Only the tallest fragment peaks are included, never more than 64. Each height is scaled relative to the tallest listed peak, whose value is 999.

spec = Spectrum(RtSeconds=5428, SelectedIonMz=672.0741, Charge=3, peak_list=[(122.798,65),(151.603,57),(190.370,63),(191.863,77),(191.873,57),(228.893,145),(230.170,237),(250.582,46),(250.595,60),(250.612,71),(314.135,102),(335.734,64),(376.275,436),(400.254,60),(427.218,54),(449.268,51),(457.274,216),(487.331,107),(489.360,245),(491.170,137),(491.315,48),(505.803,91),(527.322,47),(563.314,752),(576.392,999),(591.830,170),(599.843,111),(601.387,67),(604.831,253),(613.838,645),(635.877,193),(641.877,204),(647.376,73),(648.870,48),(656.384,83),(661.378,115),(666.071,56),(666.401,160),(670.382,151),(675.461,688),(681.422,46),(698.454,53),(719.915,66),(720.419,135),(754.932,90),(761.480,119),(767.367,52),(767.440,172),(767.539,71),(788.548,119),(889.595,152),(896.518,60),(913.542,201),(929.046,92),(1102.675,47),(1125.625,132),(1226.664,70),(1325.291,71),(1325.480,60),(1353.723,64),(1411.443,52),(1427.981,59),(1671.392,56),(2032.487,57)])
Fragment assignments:
576.392,y3
563.314,b8^2+
675.461,y4
613.838,b9^2+
376.275,y1
604.831,b9-H2O^2+
489.360,y2
230.170,whole tag
457.274,b6^2+
913.542,b6
666.401,p-NH3^3+
889.595,y6
670.382,b10^2+
1125.625,b8
788.548,y5
661.378,b10-H2O^2+
599.843,y9-NH3^2+
314.135,int PDT
505.803,b7^2+
1226.664,b9
719.915,b11^2+
896.518,b6-NH3
400.254,b5^2+
666.071,p-H2O^3+
427.218,int PDTI
698.454,b4
681.422,b4-NH3
First choice: [+229.1629]-RQAITNPDTIVSIK[+229.1629] 0.99
PTMs: a TMT 6/10/11-plex tag on the N-terminus and a TMT 6/10/11-plex tag on K14
Chemical formula: C83[13C]8H158N22[15N]2O26
Calculated monoisotopic mass: 2013.1988 Da
Error: +0.8 ppm
Bond coverage: 10 of 13
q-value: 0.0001

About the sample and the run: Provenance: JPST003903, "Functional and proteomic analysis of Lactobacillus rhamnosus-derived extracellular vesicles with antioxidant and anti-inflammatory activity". In terms of species, the sample is from Lacticaseibacillus rhamnosus. Experimental condition: strain: BS-Pro-8 (KCTC 15876BP); material: bacterial vesicles (extracellular vesicles and cell-derived vesicles, pooled); method: TMT 6-plex, nano-LC C18, Orbitrap Exploris 480; tmt channels: extracellular vesicles and cell-derived vesicles. Proteins were cut into peptides with trypsin. The peptide ions were fragmented by HCD.